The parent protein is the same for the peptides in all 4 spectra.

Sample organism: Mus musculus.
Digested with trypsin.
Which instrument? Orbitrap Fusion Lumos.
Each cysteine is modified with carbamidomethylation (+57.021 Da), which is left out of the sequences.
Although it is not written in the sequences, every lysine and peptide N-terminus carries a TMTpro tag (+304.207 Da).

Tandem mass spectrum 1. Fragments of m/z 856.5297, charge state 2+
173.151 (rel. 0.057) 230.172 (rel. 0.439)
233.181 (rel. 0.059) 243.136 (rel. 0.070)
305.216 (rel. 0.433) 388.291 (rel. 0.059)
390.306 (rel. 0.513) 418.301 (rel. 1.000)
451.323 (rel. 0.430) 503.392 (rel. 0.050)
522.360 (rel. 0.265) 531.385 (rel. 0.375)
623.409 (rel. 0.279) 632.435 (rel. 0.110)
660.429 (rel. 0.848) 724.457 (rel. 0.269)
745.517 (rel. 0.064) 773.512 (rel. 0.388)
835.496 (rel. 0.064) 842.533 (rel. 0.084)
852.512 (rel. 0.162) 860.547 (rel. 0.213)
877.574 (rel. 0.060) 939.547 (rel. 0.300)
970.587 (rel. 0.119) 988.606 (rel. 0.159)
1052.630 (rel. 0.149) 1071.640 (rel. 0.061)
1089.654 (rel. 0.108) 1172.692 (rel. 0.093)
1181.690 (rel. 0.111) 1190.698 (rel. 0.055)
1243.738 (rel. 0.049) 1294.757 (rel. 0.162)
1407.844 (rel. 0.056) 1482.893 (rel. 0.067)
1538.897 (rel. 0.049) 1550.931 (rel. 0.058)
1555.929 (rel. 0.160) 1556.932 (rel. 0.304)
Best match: IIELSQTTAK
Chance of being right: 99%
Interpreted peaks: 451.323 is y1 +K | 522.360 is y2 +A | 623.409 is y3 +T | 724.457 is y4 +T | 852.512 is y5 +Q | 939.547 is y6 +S | 1052.630 is y7 +L | 1294.757 is y9 +IE | 418.301 is b1 +I | 531.385 is b2 +I | 660.429 is b3 +E | 773.512 is b4 +L | 860.547 is b5 +S | 988.606 is b6 +Q | 1089.654 is b7 +T | 1190.698 is b8 +T | 835.496 is y5-17 | 842.533 is b5-18 | 970.587 is b6-18 | 1071.640 is b7-18 | 1172.692 is b8-18 | 1243.738 is b9-18 | 390.306 is a1 | 503.392 is a2 | 632.435 is a3 | 745.517 is a4 | 243.136 is IE internal | 305.216 is whole tag

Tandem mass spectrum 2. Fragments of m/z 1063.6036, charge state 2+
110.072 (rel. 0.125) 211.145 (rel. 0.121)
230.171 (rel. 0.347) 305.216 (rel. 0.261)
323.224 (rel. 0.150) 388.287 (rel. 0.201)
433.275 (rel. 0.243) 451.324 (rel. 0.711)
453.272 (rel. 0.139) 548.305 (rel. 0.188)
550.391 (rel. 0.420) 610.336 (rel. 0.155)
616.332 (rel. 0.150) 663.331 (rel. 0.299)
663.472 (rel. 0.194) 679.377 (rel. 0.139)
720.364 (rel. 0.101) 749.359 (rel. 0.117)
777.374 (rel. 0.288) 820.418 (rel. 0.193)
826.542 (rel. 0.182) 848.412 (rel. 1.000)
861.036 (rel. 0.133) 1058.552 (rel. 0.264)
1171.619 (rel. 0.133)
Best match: QDDGGAPILEYIVK
Chance of being right: 99%
Interpreted peaks: 451.324 is y1 +K | 550.391 is y2 +V | 663.472 is y3 +I | 826.542 is y4 +Y | 433.275 is b1 +Q | 548.305 is b2 +D | 663.331 is b3 +D | 777.374 is b5 +GG | 848.412 is b6 +A | 1058.552 is b8 +PI | 820.418 is a6 | 211.145 is PI internal | 453.272 is PILE internal | 305.216 is whole tag

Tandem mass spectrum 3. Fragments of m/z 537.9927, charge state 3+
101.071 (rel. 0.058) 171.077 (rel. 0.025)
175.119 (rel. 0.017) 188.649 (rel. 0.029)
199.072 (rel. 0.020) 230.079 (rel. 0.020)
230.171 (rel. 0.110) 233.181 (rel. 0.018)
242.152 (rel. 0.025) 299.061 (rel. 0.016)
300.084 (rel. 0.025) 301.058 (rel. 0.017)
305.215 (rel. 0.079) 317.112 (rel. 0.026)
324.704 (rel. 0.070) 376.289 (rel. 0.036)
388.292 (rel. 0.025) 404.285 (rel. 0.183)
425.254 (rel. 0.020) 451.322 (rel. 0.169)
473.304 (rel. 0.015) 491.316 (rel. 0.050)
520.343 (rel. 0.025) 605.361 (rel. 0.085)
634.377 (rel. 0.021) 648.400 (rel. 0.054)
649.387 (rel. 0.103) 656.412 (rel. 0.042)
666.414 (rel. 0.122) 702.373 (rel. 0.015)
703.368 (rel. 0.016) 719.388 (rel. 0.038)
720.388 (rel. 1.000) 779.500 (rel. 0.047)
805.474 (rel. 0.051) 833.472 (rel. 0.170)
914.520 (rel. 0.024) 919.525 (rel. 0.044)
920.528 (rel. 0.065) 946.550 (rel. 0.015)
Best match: VSNDIIQSK
Chance of being right: 99%
Interpreted peaks: 451.322 is y1 +K | 666.414 is y3 +QS | 779.500 is y4 +I | 404.285 is b1 +V | 491.316 is b2 +S | 605.361 is b3 +N | 720.388 is b4 +D | 833.472 is b5 +I | 946.550 is b6 +I | 520.343 is y2-18 | 648.400 is y3-18 | 649.387 is y3-17 | 324.704 is y3-18(2+) | 473.304 is b2-18 | 702.373 is b4-18 | 703.368 is b4-17 | 376.289 is a1 | 805.474 is a5 | 230.079 is ND internal | 242.152 is IQ internal | 317.112 is SND internal | 101.071 is Q immonium | 305.215 is whole tag

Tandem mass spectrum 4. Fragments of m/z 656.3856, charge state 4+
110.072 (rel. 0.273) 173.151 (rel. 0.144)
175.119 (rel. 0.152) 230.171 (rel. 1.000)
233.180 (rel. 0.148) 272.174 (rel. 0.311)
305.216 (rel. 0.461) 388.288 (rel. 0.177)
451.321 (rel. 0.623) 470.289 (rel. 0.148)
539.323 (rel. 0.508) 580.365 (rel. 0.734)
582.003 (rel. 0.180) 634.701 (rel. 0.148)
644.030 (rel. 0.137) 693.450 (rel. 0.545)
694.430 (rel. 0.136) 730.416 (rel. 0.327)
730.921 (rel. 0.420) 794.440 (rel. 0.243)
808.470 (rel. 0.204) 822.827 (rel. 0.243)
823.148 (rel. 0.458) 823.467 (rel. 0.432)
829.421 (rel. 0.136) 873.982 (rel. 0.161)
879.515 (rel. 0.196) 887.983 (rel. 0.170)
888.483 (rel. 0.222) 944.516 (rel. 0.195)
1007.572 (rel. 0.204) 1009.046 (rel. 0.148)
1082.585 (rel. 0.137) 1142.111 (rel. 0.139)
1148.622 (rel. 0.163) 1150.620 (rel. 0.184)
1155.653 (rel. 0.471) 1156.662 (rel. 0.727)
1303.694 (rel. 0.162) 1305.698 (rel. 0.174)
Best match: SKDKEDQWLEK
Chance of being right: 90%
Interpreted peaks: 451.321 is y1 +K | 580.365 is y2 +E | 693.450 is y3 +L | 879.515 is y4 +W | 1007.572 is y5 +Q | 470.289 is b3(2+) +SKD | 808.470 is b6(2+) +KED | 539.323 is b6(3+) | 582.003 is b7(3+) +Q | 644.030 is b8(3+) +W | 305.216 is whole tag

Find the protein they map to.
Neural cell adhesion molecule 2 (Ncam2, O35136).

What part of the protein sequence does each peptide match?
IIELSQTTAK (504-513), QDDGGAPILEYIVK (616-629), SKDKEDQWLEK (632-642), VSNDIIQSK (823-831).

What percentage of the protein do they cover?
Out of 837 residues, 44; that is 5%.